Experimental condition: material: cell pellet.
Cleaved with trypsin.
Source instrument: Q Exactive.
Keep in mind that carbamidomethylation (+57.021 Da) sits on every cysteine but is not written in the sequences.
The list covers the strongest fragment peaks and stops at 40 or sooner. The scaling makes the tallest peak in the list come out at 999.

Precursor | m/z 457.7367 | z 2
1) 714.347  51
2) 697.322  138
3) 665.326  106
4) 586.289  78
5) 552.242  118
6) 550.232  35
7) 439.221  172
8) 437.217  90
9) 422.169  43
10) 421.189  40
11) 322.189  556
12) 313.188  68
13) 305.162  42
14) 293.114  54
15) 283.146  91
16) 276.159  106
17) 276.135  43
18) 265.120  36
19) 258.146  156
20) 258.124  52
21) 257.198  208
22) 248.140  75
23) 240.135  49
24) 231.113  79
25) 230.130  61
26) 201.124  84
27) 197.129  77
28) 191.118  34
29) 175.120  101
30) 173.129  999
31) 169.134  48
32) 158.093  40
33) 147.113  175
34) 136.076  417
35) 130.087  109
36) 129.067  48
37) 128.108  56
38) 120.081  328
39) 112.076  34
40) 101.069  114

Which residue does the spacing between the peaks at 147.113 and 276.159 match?
The observed gap, 129.046, agrees with the residue mass of glutamate (E), 129.043.

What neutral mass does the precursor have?
913.459 Da, which is the difference m/z − 1.00728 multiplied by 2.

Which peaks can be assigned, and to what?
- y1 +K, 147.113
- y2 +E, 276.159
- y3 +Y, 439.221
- y4 +F, 586.289
- y5 +Q, 714.347
- b2 +SL, 201.124
- y1-NH3, 130.087
- y2-H2O, 258.146
- y5-NH3, 697.322
- a2, 173.129
- int QF-CO, 248.140
- int YE-CO, 265.120
- int QF, 276.135
- int YE, 293.114
- imm(F), 120.081
- imm(Y), 136.076

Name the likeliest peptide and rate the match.
SLQFYEK (near certain, 99%)